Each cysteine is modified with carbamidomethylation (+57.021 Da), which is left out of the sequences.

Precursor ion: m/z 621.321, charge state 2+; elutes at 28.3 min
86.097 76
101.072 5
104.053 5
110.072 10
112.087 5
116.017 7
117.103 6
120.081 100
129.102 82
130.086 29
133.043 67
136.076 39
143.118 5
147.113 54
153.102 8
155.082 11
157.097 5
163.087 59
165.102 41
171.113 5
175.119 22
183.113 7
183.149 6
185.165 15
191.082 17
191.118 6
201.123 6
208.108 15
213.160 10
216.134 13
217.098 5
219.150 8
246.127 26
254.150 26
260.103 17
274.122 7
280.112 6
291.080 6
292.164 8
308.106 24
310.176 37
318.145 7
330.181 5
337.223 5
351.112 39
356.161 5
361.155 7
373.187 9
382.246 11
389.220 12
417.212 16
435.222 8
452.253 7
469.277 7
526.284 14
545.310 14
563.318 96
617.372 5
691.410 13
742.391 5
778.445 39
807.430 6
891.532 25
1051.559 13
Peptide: (carb)-FCLSKPGVYK - 0.99
Chemical formula: C57H88N14O15S; Share of listed intensity explained: 74%; Bonds covered: 7 of 9; Precursor neutral mass: 1240.627 Da; Order not fixed by the main ion series: P6-V8
Peak identities: 120.081 [imm. F] | 563.318 [y_5] | 129.102 [y_1-H2O] | 86.097 [imm. L/I] | 133.043 [imm. C(cam)] | 163.087 [a_1] | 147.113 [y_1] | 778.445 [y_7] | 136.076 [imm. Y] | 351.112 [b_2] | 310.176 [y_2] | 130.086 [y_1-NH3] | 246.127 [int(CL-CO)] | 254.150 [int(PGV)] | 891.532 [y_8] | 191.082 [b_1] | 417.212 [int(PGVY)] | 526.284 [y_9 2+] | 691.410 [y_6] | 216.134 [int(SK)] | 1051.559 [y_9] | 382.246 [int(KPGV)] | 155.082 [int(PG)] | 292.164 [y_2-H2O] | 274.122 [int(CL)] | 361.155 [int(CLS)] | 183.113 [int(LS-H2O)] | 201.123 [int(LS)] | 157.097 [int(GV)]

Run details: The sample derives from Homo sapiens. Experimental condition: material: lung tissue; clinical group: lung squamous cell carcinoma tumor; method: label-free LC-MS/MS, Q Exactive, basic reversed-phase fractionation; fraction: bRPLC fraction 12. Protease for the digest: trypsin. The technique used to fragment the peptides was HCD.